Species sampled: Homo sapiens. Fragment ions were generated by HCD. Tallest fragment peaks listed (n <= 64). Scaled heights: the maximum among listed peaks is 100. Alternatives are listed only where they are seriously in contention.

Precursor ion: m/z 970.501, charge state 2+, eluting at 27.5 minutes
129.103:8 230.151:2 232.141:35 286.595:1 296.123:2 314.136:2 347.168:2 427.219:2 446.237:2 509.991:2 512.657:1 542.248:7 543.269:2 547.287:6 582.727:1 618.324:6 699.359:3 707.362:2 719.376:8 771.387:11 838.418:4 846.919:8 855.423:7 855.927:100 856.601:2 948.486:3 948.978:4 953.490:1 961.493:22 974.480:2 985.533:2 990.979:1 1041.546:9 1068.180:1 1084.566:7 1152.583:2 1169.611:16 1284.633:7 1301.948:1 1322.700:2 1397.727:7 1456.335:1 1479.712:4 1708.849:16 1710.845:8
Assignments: 232.141 y2 +GR | 347.168 y3 +D | 446.237 y4 +V | 547.287 y5 +T | 618.324 y6 +A | 719.376 y7 +T | 1084.566 b9 | 1322.700 b11 +HT | 1708.849 b15 | 838.418 y8-H2O | 961.493 precursor-H2O^2+
Plausible peptides:
1) [+43.0058]-STYALTLYKHTATVDGR (probable)
Mods: carbamylation on the N-terminus
Formula: C85H134N24O28
Monoisotopic mass: 1938.9799 Da
Share of listed intensity explained: 32%
Source protein: Rab-like protein 2B (RABL2B, Q9UNT1)
Location: 52-68
Observed mass: 1938.987 Da